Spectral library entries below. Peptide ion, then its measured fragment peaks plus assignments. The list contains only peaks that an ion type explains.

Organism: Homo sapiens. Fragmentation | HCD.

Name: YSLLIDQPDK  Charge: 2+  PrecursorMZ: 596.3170
129.1028 9 y1-H2O
130.0868 5 y1-NH3
136.0762 87 imm(Y)
147.1133 12 y1
173.1289 8 internal-SL-CO
199.1812 22 internal-LL-CO
201.1241 10 internal-SL
213.0878 4 internal-PD
223.1083 44 a2
227.1761 14 internal-LL
233.0929 23 b2-H2O
244.0936 6 internal-DQ
251.1034 37 b2
262.1408 7 y2
314.2081 9 internal-SLL
341.1829 8 y3-H2O
346.1772 58 b3-H2O
357.1777 7 internal-IDQ
359.1934 76 y3
364.1877 17 b3
449.2771 6 a4
469.2421 17 y4-H2O
470.2225 27 y4-NH3
477.2722 7 b4
487.2523 19 y4
602.2795 48 y5
715.3644 100 y6
828.4486 85 y7
941.5334 44 y8
1028.5653 36 y9
Probability correct: 0.99

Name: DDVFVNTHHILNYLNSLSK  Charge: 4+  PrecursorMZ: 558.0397
120.0814 34 imm(F)
129.1028 17 y1-H2O
136.0762 58 imm(Y)
147.1134 12 y1
202.0828 9 internal-NS
203.0670 23 a2
219.1499 33 internal-VF-CO
231.0620 33 b2
234.1455 39 y2
247.1454 15 internal-VF
315.1675 12 internal-VNT
330.1304 28 b3
347.2296 16 y3
434.2627 25 y4
477.1991 12 b4
530.2949 10 y5-H2O
531.2817 21 y5-NH3
548.3060 100 y5
589.7853 13 b10++
646.3287 12 b11++
661.3917 21 y6
694.3448 9 b12-H2O++
703.3492 82 b12++
784.8809 25 b13++
818.9299 11 y14-NH3++
827.4392 14 y14++
876.9757 8 y15++
877.4774 13 y15++ M+1
938.4977 11 y8
1065.4768 12 b9
Probability correct: 0.99